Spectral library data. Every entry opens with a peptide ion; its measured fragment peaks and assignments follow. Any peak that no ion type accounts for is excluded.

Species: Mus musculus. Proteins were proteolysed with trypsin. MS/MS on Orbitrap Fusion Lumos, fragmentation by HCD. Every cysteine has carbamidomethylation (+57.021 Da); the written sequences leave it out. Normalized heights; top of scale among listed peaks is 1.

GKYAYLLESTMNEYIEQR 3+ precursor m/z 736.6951
175.119   0.510 "y1", 186.125   0.230 "b2", 286.148   0.200 "y2-NH3", 303.177   0.404 "y2", 415.198   0.237 "y3-NH3",
432.222   0.443 "y3", 545.298   1.000 "y4", 696.359   0.221 "b6", 708.367   0.726 "y5", 837.413   0.464 "y6",
951.451   0.787 "y7", 1025.523   0.236 "b9", 1082.513   0.267 "y8"
Chance of being right: 99%

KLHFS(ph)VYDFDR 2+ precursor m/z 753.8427
136.075   0.181 "immonium Y", 175.118   0.515 "y1", 223.155   0.050 "int(LH-CO)", 224.177   0.072 "b2-H2O", 242.186   0.053 "b2",
251.150   0.120 "int(LH)", 257.139   0.121 "int(HF-CO)", 285.134   0.387 "int(HF)", 361.235   0.179 "b3-H2O", 379.246   0.214 "b3",
437.214   0.509 "y3", 526.312   0.081 "b4", 552.244   0.071 "y4", 584.265   0.889 "y9-H3PO4++", 633.253   0.357 "y9++",
640.811   0.133 "y10-H3PO4++", 704.853   0.800 "p-H3PO4++", 715.304   0.200 "y5", 814.373   0.223 "y6", 883.392   0.653 "y7-H3PO4",
981.366   0.078 "y7", 1030.460   1.000 "y8-H3PO4", 1167.518   0.211 "y9-H3PO4"
Chance of being right: 99%

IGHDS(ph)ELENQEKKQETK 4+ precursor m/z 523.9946
248.160   0.269 "y2", 308.173   0.110 "b3", 311.137   0.090 "b6-H3PO4++", 381.233   0.095 "y6++", 437.235   0.384 "y7-NH3++",
486.222   1.000 "int(ELEN)", 488.234   0.106 "y4-NH3", 499.498   0.180 "p-H3PO4++++", 499.751   0.175 "p-H3PO4++++ M+1", 501.269   0.188 "y8-NH3++",
505.260   0.089 "y4", 558.288   0.089 "y9-NH3++", 558.795   0.097 "y9-NH3++ M+1", 566.803   0.367 "y9++", 621.263   0.592 "b6-H3PO4",
631.323   0.699 "y10++", 633.356   0.130 "y5", 660.629   0.152 "y16+++", 660.966   0.219 "y16+++ M+1", 687.864   0.165 "y11++",
719.240   0.169 "b6", 734.345   0.237 "b7-H3PO4", 761.441   0.117 "y6", 844.408   0.209 "y14-H3PO4++", 890.489   0.135 "y7"
Chance of being right: 99%